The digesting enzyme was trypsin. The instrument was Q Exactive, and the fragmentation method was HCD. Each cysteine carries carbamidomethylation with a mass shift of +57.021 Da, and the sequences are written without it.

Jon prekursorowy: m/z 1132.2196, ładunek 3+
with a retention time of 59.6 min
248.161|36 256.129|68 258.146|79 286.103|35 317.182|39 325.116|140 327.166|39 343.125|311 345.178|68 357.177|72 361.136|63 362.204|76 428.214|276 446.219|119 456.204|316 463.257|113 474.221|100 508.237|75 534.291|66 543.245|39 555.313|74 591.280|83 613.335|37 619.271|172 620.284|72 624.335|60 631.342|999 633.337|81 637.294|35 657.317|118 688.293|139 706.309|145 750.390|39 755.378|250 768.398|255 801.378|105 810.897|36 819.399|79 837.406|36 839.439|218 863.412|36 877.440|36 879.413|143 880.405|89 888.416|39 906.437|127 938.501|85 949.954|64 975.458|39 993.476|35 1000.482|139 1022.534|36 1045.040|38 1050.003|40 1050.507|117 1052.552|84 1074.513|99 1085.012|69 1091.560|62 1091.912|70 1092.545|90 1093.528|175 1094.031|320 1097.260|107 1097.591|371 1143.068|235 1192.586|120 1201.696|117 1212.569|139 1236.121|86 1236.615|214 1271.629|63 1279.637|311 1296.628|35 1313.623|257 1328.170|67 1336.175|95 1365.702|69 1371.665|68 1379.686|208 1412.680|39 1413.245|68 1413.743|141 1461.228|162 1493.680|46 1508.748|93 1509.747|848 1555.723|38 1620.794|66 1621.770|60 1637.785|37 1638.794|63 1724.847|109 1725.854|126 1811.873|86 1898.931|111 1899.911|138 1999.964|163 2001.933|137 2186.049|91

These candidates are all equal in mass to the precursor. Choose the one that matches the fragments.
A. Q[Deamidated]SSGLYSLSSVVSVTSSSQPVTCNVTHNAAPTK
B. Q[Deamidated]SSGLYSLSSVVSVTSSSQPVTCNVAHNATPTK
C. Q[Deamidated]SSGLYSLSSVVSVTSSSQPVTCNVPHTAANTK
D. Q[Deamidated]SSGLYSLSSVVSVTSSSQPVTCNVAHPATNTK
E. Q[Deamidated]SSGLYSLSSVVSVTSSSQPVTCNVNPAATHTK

Q[Deamidated]SSGLYSLSSVVSVTSSSQPVTCNVAHPATNTK, choice D. Number of matched b and y ions: 34 for A, 36 for B, 35 for C, 39 for D and 34 for E.

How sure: 99%
Assignments:
y2	248.161
internal-SGL	258.146
b3-H2O	286.103
b4-H2O	343.125
y3-NH3	345.178
b4	361.136
y3	362.204
y4-NH3	446.219
b5-H2O	456.204
y4	463.257
b5	474.221
y5	534.291
y6-H2O	613.335
b6-H2O	619.271
y6	631.342
b6	637.294
y12++	657.317
b7-H2O	706.309
y7-H2O	750.390
y14++	755.378
y7	768.398
y15-NH3++	810.897
y15++	819.399
b8	837.406
y8	839.439
y17++	906.437
y9	938.501
y18++	949.954
y19++	1000.482
y20++	1050.003
y10	1052.552
y21-NH3++	1085.012
y21++	1093.528
y21++ M+1	1094.031
y22++	1143.068
y23++	1192.586
y11	1212.569
y24++	1236.121
y24++ M+1	1236.615
y25++	1279.637
b13	1296.628
y12	1313.623
y26++	1336.175
y27++	1379.686
y13	1412.680
y28++	1461.228
y29-H2O++	1508.748
y14	1509.747
y15-NH3	1620.794
y15	1637.785
y15 M+1	1638.794
y16	1724.847
y16 M+1	1725.854
y17	1811.873
y18	1898.931
y19	1999.964
y21	2186.049